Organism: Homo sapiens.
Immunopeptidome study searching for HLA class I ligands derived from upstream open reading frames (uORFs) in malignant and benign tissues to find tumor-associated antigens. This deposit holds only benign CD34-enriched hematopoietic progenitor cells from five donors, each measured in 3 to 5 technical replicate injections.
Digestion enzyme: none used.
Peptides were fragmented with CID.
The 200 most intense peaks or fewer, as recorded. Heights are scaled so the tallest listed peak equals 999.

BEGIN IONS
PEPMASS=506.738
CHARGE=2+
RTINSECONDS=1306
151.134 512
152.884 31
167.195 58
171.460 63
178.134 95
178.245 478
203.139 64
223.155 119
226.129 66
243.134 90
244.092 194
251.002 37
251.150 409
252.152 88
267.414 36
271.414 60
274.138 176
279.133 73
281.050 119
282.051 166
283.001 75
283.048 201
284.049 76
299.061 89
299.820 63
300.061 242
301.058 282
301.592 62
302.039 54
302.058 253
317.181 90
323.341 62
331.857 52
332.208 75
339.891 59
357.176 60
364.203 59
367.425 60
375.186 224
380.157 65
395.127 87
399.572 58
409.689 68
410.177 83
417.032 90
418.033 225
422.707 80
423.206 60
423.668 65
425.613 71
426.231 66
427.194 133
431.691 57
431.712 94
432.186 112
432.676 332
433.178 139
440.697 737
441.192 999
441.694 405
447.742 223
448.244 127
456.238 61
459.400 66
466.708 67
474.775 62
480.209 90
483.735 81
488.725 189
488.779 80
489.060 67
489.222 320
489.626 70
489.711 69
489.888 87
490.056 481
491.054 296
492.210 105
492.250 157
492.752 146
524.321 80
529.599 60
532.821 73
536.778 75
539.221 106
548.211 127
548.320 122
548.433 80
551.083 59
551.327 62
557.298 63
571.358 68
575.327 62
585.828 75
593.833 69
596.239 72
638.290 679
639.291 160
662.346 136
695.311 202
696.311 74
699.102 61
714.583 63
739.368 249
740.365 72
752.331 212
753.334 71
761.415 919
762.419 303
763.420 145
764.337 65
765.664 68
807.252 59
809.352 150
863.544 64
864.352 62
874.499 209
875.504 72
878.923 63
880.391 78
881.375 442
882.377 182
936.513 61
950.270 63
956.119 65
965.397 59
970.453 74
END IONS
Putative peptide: SHGQEVNEL 0.99
Mods: none
Formula: C41H65N13O17
Cleavages seen: 5 of 8
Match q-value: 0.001
Protein: Protein Spindly (SPDL1, Q96EA4)
Location: 101-109
Organism: Homo sapiens
Precursor neutral mass: 1011.461 Da
Stretches of unproven order: S1-Q4
Peaks accounted for: 243.134 y2-18, 357.176 y3-18, 375.186 y3, 410.177 b4, 432.186 b8-18^2+, 432.676 b8-17^2+, 433.178 b8-17^2+ isotope, 441.192 b8^2+, 441.694 b8^2+ isotope, 539.221 b5, 638.290 b6, 639.291 b6 isotope, 752.331 b7, 753.334 b7 isotope, 864.352 b8-17, 881.375 b8, 882.377 b8 isotope